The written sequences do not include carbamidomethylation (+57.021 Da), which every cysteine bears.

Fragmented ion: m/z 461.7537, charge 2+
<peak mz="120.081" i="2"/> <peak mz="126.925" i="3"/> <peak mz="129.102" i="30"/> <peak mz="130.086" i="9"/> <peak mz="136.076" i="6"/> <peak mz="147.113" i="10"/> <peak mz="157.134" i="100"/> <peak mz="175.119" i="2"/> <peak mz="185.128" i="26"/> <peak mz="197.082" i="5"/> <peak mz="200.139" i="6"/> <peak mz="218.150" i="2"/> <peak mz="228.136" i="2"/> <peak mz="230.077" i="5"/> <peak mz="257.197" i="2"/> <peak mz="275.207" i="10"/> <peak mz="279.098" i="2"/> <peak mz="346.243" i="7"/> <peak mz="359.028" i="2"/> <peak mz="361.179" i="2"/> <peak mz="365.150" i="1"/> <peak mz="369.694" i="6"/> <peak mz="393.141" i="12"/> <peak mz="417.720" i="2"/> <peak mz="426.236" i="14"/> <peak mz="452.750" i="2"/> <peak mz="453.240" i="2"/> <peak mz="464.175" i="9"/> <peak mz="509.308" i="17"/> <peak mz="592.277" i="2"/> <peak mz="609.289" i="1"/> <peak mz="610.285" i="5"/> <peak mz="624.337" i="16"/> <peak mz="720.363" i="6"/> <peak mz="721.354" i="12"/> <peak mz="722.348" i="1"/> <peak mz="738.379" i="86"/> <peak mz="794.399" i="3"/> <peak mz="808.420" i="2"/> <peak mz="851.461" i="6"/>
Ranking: {"ALNDYAKK": 0.99}
Mass error: +0.9 ppm
Matched intensity: 93%
Bonds covered: 7 of 7
Marked peaks:
y1-H2O 129.102
y1-NH3 130.086
Y immonium 136.076
y1 147.113
a2 157.134
b2 185.128
int(AK) 200.139
int(LN) 228.136
int(ND) 230.077
y2-H2O 257.197
y2 275.207
int(DY) 279.098
y3 346.243
y6-NH3++ 361.179
y6++ 369.694
int(NDY) 393.141
y7-NH3++ 417.720
y7++ 426.236
parent-H2O++ 452.750
parent-NH3++ 453.240
int(NDYA) 464.175
y4 509.308
y5 624.337
y6-H2O 720.363
y6-NH3 721.354
y6 738.379
y7 851.461

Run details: The enzyme used for digestion was trypsin. Fragmentation type: HCD.